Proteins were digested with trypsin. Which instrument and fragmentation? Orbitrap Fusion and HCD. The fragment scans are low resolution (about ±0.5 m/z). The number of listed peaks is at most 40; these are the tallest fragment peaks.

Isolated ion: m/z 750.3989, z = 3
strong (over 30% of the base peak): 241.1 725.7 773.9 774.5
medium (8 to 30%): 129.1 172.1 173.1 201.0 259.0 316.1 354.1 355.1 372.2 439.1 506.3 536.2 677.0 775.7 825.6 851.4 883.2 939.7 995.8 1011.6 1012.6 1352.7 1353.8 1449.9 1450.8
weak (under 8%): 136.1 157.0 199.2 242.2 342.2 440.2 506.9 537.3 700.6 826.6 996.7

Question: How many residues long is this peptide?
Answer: 21 residues.

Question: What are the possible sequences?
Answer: {"NGSLLDCPPPEDPTIAQLLKK": "99%"}

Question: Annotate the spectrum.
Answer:
700.6	y6
1011.6	y9
506.3	y9++
1352.7	y12
677.0	y12++
1449.9	y13
725.7	y13++
773.9	y14++
825.6	y15++
883.2	y16++
939.7	y17++
995.8	y18++
172.1	b2
259.0	b3
372.2	b4
129.1	y1-H2O
241.1	b3-H2O
354.1	b4-H2O
1012.6	y9 isotope
1353.8	y12 isotope
1450.8	y13 isotope

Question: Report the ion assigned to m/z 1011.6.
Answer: m/z 1011.6 is labelled y9, which refers to the last 9 residues (PTIAQLLKK), charge 1+.

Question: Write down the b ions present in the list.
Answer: b2, b3 and b4.